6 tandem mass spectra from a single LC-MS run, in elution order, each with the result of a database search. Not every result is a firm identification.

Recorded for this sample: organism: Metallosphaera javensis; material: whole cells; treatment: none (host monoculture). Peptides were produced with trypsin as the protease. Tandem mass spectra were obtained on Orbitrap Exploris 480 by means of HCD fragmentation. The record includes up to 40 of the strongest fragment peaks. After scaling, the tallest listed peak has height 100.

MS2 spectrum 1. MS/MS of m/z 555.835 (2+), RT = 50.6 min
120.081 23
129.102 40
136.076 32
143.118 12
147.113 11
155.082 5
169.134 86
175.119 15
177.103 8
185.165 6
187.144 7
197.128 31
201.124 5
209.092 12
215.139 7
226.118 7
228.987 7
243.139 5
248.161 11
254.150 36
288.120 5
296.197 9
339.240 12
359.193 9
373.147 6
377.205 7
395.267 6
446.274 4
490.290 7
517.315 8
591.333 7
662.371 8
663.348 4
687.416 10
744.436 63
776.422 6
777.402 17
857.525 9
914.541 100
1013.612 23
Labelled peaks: 175.12 [y(1)+]; 446.27 [y(4)+]; 517.32 [y(5)+]; 687.42 [y(7)+]; 744.44 [y(8)+]; 857.53 [y(9)+]; 914.54 [y(10)+]; 1013.61 [y(11)+]; 197.13 [b(2)+]; 254.15 [b(3)+]; 169.13 [a(2)+]; 187.14 [int LT-CO]; 215.14 [int LT]
Suggested sequence: PVGIGGLAGLTR
Probability: 0.99
Mods: none
Chemical formula: C49H87N15O14

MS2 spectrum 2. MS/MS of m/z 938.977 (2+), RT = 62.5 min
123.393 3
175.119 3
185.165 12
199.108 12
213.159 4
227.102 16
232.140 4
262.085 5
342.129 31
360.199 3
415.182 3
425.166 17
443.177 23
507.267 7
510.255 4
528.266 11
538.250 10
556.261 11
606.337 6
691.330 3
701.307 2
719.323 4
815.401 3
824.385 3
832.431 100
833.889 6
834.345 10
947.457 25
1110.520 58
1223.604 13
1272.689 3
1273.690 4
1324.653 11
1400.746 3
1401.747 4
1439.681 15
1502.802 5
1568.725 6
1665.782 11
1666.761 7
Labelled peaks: 175.12 [y(1)+]; 1273.69 [y(13)+]; 1401.75 [y(15)+]; 1502.80 [y(16)+]; 262.09 [b(2)+]
Suggested sequence: NM(ox)ITGASQ(deam)ADAAILAVSAR
Probability: 0.40

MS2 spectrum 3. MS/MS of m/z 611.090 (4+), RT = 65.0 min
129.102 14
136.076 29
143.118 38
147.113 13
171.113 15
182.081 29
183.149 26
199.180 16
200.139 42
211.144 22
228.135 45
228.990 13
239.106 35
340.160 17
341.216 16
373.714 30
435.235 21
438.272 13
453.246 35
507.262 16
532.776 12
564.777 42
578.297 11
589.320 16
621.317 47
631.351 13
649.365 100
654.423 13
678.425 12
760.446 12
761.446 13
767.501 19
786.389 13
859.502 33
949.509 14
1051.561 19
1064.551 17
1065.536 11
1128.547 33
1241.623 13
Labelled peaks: 147.11 [y(1)+]; 578.30 [y(5)+]; 786.39 [y(7)+]; 507.26 [y(10)++]; 1128.55 [y(11)+]; 564.78 [y(11)++]; 1241.62 [y(12)+]; 621.32 [y(12)++]; 340.16 [b(3)+]; 453.25 [b(4)+]; 649.37 [b(6)+]; 373.71 [b(7)++]; 859.50 [b(8)+]; 129.10 [y(1)-H2O+]; 1064.55 [y(11)-CH4SO+]; 532.78 [y(11)-CH4SO++]; 589.32 [y(12)-CH4SO++]; 435.24 [b(4)-H2O+]; 631.35 [b(6)-H2O+]; 143.12 [int GL-CO]; 171.11 [int GL]; 183.15 [int LP-CO]; 200.14 [int LN-CO]; 211.14 [int LP]; 228.14 [int LN]; 341.22 [int LLN]; 438.27 [int PLLN]
Suggested sequence: THTLPVPLLNILN(deam)GGLHAGNM(ox)LK isolated at M+1
Probability: 0.90
Mods: deamidation on N13 and oxidation on M21
Chemical formula: C109H182N30O31S

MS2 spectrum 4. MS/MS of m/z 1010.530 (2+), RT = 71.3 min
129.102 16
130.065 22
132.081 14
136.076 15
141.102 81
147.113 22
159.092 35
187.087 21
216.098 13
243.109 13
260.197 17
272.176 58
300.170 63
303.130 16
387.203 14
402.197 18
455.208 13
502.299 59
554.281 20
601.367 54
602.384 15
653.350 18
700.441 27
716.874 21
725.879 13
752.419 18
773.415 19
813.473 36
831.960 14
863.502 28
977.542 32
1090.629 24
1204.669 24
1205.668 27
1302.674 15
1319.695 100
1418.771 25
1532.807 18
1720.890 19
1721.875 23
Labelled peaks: 147.11 [y(1)+]; 260.20 [y(2)+]; 502.30 [y(4)+]; 601.37 [y(5)+]; 700.44 [y(6)+]; 863.50 [y(7)+]; 977.54 [y(8)+]; 1090.63 [y(9)+]; 1204.67 [y(10)+]; 1319.70 [y(11)+]; 1418.77 [y(12)+]; 1532.81 [y(13)+]; 1720.89 [y(15)+]; 300.17 [b(2)+]; 387.20 [b(3)+]; 129.10 [y(1)-H2O+]; 1302.67 [y(11)-NH3+]; 272.18 [a(2)+]; 216.10 [int TN]; 243.11 [int NQ]; 303.13 [int STN]; 402.20 [int STNV]; 136.08 [imm(Y)]; 159.09 [imm(W)]; 1205.67 [y(10)+ isotope]
Suggested sequence: LWSTNVN(deam)NLNYVVNQIK
Probability: 0.70
Next best: LWSTNVNN(deam)LNYVVNQIK, 0.30

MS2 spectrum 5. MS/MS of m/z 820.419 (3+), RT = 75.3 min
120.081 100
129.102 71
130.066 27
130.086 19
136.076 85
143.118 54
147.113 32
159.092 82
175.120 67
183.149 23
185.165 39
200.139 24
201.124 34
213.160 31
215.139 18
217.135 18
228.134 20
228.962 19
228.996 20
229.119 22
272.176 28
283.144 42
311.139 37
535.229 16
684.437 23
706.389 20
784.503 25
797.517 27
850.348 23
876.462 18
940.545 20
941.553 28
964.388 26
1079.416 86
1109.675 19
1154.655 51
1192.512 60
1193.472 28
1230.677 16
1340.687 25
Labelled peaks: 175.12 [y(1)+]; 535.23 [y(4)+]; 850.35 [y(6)+]; 964.39 [y(7)+]; 1079.42 [y(8)+]; 1192.51 [y(9)+]; 684.44 [b(6)+]; 797.52 [b(7)+]; 1154.66 [b(10)+]; 159.09 [imm(W)]
Suggested sequence: IK(me)VLTDLWGNILDNWENMDR
Probability: 0.25
Next best: IKVLTD(me)LWGNILDNWENMDR, 0.15

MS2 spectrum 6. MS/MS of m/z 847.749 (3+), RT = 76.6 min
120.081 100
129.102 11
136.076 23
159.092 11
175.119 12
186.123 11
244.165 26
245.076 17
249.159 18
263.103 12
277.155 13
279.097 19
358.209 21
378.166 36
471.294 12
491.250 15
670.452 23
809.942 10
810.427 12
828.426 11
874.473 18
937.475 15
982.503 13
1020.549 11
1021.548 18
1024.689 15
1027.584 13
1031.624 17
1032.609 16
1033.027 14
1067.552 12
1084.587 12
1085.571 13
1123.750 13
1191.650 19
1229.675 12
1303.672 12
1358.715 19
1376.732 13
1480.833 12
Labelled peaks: no assignments
Suggested sequence: unknown